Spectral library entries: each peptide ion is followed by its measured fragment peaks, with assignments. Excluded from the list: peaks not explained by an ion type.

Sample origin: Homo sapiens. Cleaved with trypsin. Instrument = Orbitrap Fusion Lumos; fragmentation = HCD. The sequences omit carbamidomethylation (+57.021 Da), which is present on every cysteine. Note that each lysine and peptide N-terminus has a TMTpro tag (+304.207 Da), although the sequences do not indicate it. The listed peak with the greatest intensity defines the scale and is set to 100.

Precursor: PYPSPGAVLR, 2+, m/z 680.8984
175.118 54 y1
271.176 13 y2-NH3
305.214 35 tag ion
537.335 29 a2
565.330 66 b2
595.356 12 y6-NH3
612.382 25 y6
671.893 11 precursor-H2O++
749.415 40 b4
779.440 10 y8-NH3
796.466 100 y8
903.488 11 b6
959.529 29 y9
974.526 31 b7
1073.593 23 b8
Estimated probability: 99%

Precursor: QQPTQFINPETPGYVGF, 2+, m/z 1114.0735
120.081 19 imm(F)
136.076 40 imm(Y)
310.139 16 internal PET-H2O
318.144 89 internal PGY
328.150 31 internal PET
389.218 47 internal QFI
417.213 43 internal PGYV
433.273 40 b1
474.233 12 internal PTQF
561.332 100 b2
639.313 63 y6
759.435 13 b4
887.491 39 b5
1006.564 12 a6
1034.557 46 b6
1035.562 56 b6 M+1
1147.642 35 b7
1261.685 46 b8
Estimated probability: 99%

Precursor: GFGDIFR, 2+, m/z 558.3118
120.081 21 imm(F)
158.092 10 y1-NH3
175.119 51 y1
305.161 19 y2-NH3
320.124 4 internal FGD
322.187 10 y2
362.236 6 b1
418.245 4 y3-NH3
435.271 100 y3
509.305 5 b2
566.326 5 b3
681.353 97 b4
754.387 5 y6
766.442 5 a5
794.437 24 b5
Estimated probability: 99%